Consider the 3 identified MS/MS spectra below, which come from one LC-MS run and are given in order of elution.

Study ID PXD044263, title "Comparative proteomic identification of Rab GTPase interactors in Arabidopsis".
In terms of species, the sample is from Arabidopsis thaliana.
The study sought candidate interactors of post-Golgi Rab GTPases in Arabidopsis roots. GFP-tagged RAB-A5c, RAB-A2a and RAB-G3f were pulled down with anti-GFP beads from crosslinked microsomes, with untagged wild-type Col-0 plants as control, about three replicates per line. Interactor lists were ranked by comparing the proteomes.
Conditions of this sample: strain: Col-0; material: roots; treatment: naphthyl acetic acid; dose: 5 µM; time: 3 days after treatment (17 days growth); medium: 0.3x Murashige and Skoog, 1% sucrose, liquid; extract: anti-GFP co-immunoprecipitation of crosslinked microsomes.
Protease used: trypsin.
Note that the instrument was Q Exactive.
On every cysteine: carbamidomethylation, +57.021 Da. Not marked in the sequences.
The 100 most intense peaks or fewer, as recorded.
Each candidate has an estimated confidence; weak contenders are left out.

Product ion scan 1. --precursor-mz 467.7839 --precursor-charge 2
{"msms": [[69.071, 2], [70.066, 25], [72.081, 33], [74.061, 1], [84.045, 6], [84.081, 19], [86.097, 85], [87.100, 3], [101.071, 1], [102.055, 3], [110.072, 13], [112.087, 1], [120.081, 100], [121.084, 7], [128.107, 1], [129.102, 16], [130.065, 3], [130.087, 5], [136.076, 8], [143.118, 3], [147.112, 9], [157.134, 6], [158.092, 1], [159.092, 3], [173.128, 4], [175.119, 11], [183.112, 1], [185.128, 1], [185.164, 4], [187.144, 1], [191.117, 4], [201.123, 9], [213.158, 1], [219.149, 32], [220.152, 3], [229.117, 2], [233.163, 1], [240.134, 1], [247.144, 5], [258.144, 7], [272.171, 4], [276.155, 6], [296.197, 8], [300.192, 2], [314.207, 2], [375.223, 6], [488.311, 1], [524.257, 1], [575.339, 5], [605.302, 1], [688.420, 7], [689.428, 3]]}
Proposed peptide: FVISLVEK [near certain, 99%]
Annotation: immonium V = 72.081; immonium E-H2O = 84.045; immonium K-NH3 = 84.081; immonium L/I = 86.097; immonium L/I isotope = 87.100; immonium E = 102.055; immonium F = 120.081; immonium F isotope = 121.084; y1-H2O+ = 129.102; y1-NH3+ = 130.087; y1+ = 147.112; int(IS-CO) = 173.128; int(IS-H2O) = 183.112; int(VI-CO) = 185.164; int(IS) = 201.123; int(VI) = 213.158; a2+ = 219.149; a2+ isotope = 220.152; int(VE) = 229.117; b2+ = 247.144; y2-H2O+ = 258.144; y2+ = 276.155; int(ISL-H2O) = 296.197; int(VIS) = 300.192; int(ISL) = 314.207; y3+ = 375.223; y4+ = 488.311; y5+ = 575.339; y6+ = 688.420; y6+ isotope = 689.428

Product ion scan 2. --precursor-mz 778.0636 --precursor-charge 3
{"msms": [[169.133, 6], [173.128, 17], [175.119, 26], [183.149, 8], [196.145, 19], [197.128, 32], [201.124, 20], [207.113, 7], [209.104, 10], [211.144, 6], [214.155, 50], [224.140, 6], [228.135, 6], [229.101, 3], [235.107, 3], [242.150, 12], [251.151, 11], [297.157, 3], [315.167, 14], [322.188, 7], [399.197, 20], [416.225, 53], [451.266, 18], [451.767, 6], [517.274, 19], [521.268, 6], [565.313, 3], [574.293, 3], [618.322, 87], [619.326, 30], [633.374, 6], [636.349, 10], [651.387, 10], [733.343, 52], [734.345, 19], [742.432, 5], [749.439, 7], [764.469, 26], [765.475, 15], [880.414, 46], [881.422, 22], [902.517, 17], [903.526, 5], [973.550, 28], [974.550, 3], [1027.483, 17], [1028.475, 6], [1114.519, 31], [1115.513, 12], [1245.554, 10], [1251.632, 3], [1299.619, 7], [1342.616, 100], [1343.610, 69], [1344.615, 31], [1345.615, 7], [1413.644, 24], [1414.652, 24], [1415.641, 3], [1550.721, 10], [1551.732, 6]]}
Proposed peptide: QILNSILHAPMSFFDTTPSGR [near certain, 99%]
Annotation: int(SI-CO) = 173.128; y1+ = 175.119; int(SI) = 201.124; int(SF-CO) = 207.113; int(HA) = 209.104; a2+ = 214.155; b2-H2O+ = 224.140; int(LN) = 228.135; int(PM) = 229.101; int(SF) = 235.107; b2+ = 242.150; int(LH) = 251.151; int(LNS-H2O) = 297.157; int(LNS) = 315.167; int(LHA) = 322.188; y4-NH3+ = 399.197; y4+ = 416.225; b4-H2O+ = 451.266; y5+ = 517.274; y6+ = 618.322; y6+ isotope = 619.326; b6-H2O+ = 651.387; y7+ = 733.343; y7+ isotope = 734.345; b7-H2O+ = 764.469; b7-H2O+ isotope = 765.475; y8+ = 880.414; y8+ isotope = 881.422; b8-NH3+ = 902.517; b8-NH3+ isotope = 903.526; b9-NH3+ = 973.550; b9-NH3+ isotope = 974.550; y9+ = 1027.483; y10+ = 1114.519; y10+ isotope = 1115.513; y11+ = 1245.554; y12+ = 1342.616; y12+ isotope = 1343.610; y12+ 2nd isotope = 1344.615; y12+ 3rd isotope = 1345.615; y13+ = 1413.644; y13+ isotope = 1414.652; y14+ = 1550.721; y14+ isotope = 1551.732

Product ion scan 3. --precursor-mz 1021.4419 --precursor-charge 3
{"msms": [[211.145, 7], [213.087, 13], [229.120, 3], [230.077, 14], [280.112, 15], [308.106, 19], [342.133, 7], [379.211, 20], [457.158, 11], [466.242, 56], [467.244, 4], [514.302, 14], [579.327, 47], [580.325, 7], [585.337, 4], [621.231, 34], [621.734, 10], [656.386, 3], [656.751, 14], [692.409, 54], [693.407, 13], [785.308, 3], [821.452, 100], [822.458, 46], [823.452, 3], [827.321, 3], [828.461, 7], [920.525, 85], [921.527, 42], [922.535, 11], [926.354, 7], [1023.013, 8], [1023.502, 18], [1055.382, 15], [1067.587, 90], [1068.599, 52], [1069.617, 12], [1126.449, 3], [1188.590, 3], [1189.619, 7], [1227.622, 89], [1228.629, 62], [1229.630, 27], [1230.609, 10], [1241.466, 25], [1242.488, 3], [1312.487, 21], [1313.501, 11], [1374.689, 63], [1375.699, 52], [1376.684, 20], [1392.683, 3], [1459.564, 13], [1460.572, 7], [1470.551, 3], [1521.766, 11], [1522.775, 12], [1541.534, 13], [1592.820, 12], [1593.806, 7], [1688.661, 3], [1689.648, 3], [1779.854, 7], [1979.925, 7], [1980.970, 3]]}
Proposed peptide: NDPDEDSSSHAEADAFFCFVELLSGFR [very likely, 90%]
Annotation: int(DP) = 213.087; int(VE) = 229.120; b2+ = 230.077; int(FC-CO) = 280.112; int(FC) = 308.106; int(PDE) = 342.133; y3+ = 379.211; int(DPDE) = 457.158; y4+ = 466.242; y4+ isotope = 467.244; y5+ = 579.327; y5+ isotope = 580.325; y6+ = 692.409; y6+ isotope = 693.407; y7+ = 821.452; y7+ isotope = 822.458; y8+ = 920.525; y8+ isotope = 921.527; y8+ 2nd isotope = 922.535; y9+ = 1067.587; y9+ isotope = 1068.599; y10+ = 1227.622; y10+ isotope = 1228.629; y10+ 2nd isotope = 1229.630; b22++ = 1242.488; y11+ = 1374.689; y11+ isotope = 1375.699; b14+ = 1470.551; y12+ = 1521.766; y12+ isotope = 1522.775; y13+ = 1592.820; b16+ = 1688.661